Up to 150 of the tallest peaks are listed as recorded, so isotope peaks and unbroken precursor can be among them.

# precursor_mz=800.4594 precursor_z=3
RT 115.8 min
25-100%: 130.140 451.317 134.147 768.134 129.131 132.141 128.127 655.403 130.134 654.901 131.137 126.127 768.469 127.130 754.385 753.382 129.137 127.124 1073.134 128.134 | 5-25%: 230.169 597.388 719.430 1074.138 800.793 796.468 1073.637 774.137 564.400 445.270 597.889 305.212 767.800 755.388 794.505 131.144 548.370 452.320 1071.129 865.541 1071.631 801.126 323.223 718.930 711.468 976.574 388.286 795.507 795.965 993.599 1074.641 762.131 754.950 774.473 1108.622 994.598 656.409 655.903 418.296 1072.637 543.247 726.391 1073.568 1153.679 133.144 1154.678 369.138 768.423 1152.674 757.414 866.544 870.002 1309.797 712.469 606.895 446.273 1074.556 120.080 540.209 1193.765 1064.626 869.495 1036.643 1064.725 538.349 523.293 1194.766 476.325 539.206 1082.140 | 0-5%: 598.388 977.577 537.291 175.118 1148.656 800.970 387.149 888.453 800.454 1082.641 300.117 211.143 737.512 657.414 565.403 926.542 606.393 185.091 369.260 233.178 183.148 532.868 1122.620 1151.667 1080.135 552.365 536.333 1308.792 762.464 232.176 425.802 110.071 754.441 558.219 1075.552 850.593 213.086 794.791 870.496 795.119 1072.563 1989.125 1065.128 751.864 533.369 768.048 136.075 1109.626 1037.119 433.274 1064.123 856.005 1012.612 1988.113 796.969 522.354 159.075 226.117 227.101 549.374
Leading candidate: [+304.2071]-K[+304.2071]LTLEDQAT[+79.9663]FIK[+304.2071]
Reliability: very strong, 99%
Modifications: a TMTpro tag on the N-terminus, a TMTpro tag on K1, phosphorylation on T9 and a TMTpro tag on K12
Chemical formula: C88[13C]21H183N18[15N]6O32P
Theoretical neutral mass: 2398.3694 Da
Error: -5.4 ppm
Neutral mass: 2398.356 Da
Order taken from the database: none
Ions assigned: 120.080 -> F immonium, 126.127 -> tag reporter, 127.124 -> tag reporter, 127.130 -> tag reporter, 128.127 -> tag reporter, 128.134 -> tag reporter, 129.131 -> tag reporter, 129.137 -> tag reporter, 130.134 -> tag reporter, 130.140 -> tag reporter, 131.137 -> tag reporter, 131.144 -> tag reporter, 132.141 -> tag reporter, 133.144 -> tag reporter, 134.147 -> tag reporter, 305.212 -> intact tag, 369.260 -> b1^2, 425.802 -> b2^2, 433.274 -> y5-H3PO4^2, 451.317 -> y1, 452.320 -> y1+i, 476.325 -> b3^2, 532.868 -> b4^2, 533.369 -> b4^2+i, 537.291 -> y6-H2O^2, 564.400 -> y2, 565.403 -> y2+i, 597.388 -> b5^2, 597.889 -> b5^2+i, 598.388 -> b5^2+2i, 654.901 -> b6^2, 655.403 -> b6^2+i, 655.903 -> b6^2+2i, 656.409 -> b6^2+3i, 711.468 -> y3, 712.469 -> y3+i, 718.930 -> b7^2, 737.512 -> b1, 754.441 -> b8^2, 767.800 -> p-H3PO4^3, 794.505 -> y4-H3PO4, 794.791 -> p-NH3^3, 795.119 -> p-NH3^3+i, 795.507 -> y4-H3PO4+i, 795.965 -> b9-H3PO4^2, 800.454 -> p^3, 850.593 -> b2, 865.541 -> y5-H3PO4, 866.544 -> y5-H3PO4+i, 869.495 -> b10-H3PO4^2, 870.002 -> b10-H3PO4^2+i, 870.496 -> b10-H3PO4^2+2i, 993.599 -> y6-H3PO4, 994.598 -> y6-H3PO4+i, 1064.725 -> b4, 1073.568 -> y6-H2O, 1074.556 -> y6-NH3, 1075.552 -> y6-NH3+i, 1108.622 -> y7-H3PO4, 1109.626 -> y7-H3PO4+i, 1193.765 -> b5, 1194.766 -> b5+i, 1308.792 -> b6, 1309.797 -> b6+i

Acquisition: Recorded for this sample: fraction: 7. For digestion, trypsin was used. Fragmentation: HCD.